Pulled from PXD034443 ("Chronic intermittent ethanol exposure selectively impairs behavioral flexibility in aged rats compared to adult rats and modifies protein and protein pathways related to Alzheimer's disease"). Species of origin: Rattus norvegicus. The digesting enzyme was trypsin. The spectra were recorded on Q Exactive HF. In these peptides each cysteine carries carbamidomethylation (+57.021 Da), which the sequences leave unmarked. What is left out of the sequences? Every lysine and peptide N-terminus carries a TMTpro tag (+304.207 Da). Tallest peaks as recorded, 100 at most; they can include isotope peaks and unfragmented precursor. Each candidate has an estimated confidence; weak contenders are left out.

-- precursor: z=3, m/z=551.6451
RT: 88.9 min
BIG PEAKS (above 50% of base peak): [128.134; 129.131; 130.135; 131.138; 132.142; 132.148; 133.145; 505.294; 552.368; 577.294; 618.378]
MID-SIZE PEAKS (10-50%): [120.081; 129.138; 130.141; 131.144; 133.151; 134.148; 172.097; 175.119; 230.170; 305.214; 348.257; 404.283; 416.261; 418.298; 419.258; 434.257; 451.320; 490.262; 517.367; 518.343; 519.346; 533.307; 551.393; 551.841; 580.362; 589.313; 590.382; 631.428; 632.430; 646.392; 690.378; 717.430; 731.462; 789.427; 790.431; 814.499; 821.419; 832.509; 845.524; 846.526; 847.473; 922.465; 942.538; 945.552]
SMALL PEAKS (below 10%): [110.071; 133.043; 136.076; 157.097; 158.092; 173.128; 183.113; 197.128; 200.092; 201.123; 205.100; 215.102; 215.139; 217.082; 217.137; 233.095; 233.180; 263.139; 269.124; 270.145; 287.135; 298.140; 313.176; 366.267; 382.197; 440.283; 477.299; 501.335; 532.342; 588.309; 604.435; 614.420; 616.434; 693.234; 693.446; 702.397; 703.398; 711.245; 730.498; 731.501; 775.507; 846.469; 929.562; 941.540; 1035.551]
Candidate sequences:
* EAIITMISSVER (confidence 0.99)
PTMs: only the fixed ones
Calculated monoisotopic mass: 1651.9139 Da
Precursor error: -0.3 ppm
Explained intensity: 62%
Cleavages seen: 9 of 11
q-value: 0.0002
Protein: Pleckstrin homology domain-containing family G member 5 (Plekhg5, Q6RFZ7)
Species: Rattus norvegicus
Order taken from the database: S9-E11
Peak assignments: 128.134: reporter ion, 129.131: reporter ion, 129.138: reporter ion, 130.135: reporter ion, 130.141: reporter ion, 131.138: reporter ion, 131.144: reporter ion, 132.142: reporter ion, 132.148: reporter ion, 133.145: reporter ion, 133.151: reporter ion, 134.148: reporter ion, 158.092: y1-NH3, 173.128: int IS-CO, 175.119: y1, 183.113: int IS-H2O, 197.128: int IT-H2O, 201.123: int IS, 205.100: int TM-CO, 215.139: int IT, 233.095: int TM, 287.135: y2-NH3, 305.214: tag ion, 434.257: b1, 477.299: a2, 490.262: y4, 505.294: b2, 577.294: y5, 590.382: a3, 618.378: b3, 690.378: y6, 731.462: b4, 814.499: b5-H2O, 821.419: y7, 832.509: b5, 922.465: y8, 1035.551: y9